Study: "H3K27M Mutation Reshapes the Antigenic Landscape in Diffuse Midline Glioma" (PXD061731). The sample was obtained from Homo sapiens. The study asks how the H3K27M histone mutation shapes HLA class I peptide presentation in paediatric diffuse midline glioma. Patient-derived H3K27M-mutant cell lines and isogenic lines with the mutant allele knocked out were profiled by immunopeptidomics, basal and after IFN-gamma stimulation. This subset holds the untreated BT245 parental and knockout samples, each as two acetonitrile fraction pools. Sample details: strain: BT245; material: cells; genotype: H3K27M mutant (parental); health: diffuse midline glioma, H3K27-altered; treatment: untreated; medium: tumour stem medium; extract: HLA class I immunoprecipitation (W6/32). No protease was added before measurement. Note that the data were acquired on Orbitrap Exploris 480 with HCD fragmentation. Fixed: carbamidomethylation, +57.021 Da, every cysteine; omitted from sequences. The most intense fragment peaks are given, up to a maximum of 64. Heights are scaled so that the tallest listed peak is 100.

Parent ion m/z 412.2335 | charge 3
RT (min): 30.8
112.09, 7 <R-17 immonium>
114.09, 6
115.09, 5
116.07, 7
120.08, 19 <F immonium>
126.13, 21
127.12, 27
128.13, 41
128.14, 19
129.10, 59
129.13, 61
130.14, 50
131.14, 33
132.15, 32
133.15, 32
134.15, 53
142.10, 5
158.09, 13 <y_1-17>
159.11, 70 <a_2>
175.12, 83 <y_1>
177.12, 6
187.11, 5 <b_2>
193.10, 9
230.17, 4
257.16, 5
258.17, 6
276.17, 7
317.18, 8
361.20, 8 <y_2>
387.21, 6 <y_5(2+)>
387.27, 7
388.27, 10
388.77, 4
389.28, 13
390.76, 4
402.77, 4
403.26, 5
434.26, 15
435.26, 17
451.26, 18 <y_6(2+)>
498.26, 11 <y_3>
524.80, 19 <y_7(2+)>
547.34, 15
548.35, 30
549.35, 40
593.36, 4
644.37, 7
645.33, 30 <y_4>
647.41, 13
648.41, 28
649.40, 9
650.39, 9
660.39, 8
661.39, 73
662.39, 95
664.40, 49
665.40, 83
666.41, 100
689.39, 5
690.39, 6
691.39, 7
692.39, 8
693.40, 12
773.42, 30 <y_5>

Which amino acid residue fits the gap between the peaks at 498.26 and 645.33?
The two peaks differ by 147.07; this matches phenylalanine (F), residue mass 147.07.

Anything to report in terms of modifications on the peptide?
Nope.

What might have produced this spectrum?
1) SVFKKFHWR, probability 99%

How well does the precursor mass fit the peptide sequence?
The theoretical value, m/z 412.2330, yields a relative error of +1.3 ppm.

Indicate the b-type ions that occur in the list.
b2.